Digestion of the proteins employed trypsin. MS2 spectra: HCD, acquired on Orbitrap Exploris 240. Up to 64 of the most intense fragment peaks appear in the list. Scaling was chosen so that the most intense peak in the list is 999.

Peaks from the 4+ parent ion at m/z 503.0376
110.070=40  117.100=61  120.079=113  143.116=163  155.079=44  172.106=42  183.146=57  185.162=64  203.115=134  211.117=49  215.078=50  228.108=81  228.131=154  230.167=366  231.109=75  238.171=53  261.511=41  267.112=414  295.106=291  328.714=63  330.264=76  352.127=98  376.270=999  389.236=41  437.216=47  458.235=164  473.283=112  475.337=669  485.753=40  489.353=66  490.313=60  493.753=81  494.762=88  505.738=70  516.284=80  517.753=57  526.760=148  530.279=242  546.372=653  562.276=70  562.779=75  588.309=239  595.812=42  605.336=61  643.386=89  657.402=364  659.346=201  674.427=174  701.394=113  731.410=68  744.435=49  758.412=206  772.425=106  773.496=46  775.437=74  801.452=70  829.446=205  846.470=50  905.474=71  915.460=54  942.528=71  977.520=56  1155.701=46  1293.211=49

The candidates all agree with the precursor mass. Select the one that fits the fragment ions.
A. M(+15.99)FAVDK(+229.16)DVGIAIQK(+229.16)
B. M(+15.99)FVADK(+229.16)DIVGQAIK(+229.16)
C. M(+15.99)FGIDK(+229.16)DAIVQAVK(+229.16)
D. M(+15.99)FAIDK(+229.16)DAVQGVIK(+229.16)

C fits best.

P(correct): 0.99
Fragment assignments: 376.27 -> y1 | 475.34 -> y2 | 238.17 -> y2++ | 546.37 -> y3 | 674.43 -> y4 | 773.50 -> y5 | 295.11 -> b2 | 352.13 -> b3 | 526.76 -> b7++ | 562.28 -> b8++ | 657.40 -> y4-NH3 | 231.11 -> b2-CH4SO | 517.75 -> b7-H2O++ | 659.35 -> b10-H2O++ | 267.11 -> a2 | 228.13 -> int VQ | 473.28 -> int DK(+229.16) | 588.31 -> int DK(+229.16)D | 643.39 -> int GIDK(+229.16) | 701.39 -> int IDK(+229.16)D | 120.08 -> imm. F | 230.17 -> intact tag | 562.78 -> b8++ isotope